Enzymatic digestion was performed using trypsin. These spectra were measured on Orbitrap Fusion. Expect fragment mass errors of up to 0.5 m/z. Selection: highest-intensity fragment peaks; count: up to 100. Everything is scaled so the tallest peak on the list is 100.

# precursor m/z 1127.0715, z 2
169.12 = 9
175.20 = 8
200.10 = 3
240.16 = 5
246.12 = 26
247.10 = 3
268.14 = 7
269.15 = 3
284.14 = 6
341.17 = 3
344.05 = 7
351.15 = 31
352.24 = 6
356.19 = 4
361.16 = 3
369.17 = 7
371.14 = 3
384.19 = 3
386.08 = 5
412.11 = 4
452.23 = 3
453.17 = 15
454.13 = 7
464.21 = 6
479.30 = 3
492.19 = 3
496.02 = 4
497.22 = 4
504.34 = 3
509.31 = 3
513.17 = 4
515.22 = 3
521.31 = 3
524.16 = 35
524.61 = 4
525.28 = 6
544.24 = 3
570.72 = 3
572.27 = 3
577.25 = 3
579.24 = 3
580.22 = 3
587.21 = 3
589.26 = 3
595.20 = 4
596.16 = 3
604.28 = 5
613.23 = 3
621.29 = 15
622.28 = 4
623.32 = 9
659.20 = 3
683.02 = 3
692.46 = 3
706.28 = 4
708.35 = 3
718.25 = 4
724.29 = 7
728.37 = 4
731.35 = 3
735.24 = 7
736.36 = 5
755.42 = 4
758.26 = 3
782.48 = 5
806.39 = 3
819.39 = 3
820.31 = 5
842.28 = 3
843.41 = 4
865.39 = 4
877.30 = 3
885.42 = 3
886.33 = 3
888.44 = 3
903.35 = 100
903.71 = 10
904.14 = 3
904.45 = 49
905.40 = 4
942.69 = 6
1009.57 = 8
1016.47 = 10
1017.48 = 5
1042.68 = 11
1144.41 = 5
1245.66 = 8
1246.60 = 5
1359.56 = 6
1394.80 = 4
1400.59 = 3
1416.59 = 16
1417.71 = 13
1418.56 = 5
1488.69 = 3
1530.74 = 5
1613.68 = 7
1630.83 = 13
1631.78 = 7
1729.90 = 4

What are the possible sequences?
[-17.0265]-QLMPAVTIGNTQIPANPYDAR (0.99)

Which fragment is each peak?
175.20 is y1, 246.12 is y2, 344.05 is y3-NH3, 356.19 is b3, 361.16 is y3, 453.17 is b4, 524.16 is y4, 595.20 is a6, 604.28 is y5-NH3, 621.29 is y5, 622.28 is y5 M+1, 623.32 is b6, 706.28 is b7-H2O, 718.25 is y6-NH3, 724.29 is b7, 735.24 is y6, 806.39 is y7, 819.39 is b8-H2O, 820.31 is b8-NH3, 885.42 is y8-H2O, 886.33 is y8-NH3, 903.35 is y8, 1016.47 is y9, 1017.48 is y9 M+1, 1245.66 is y11, 1246.60 is y11 M+1, 1359.56 is y12, 1416.59 is y13, 1417.71 is y13 M+1, 1630.83 is y15, 1631.78 is y15 M+1

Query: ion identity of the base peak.
The ion y8 accounts for m/z 903.35: the last 8 residues (PANPYDAR), charge 1+.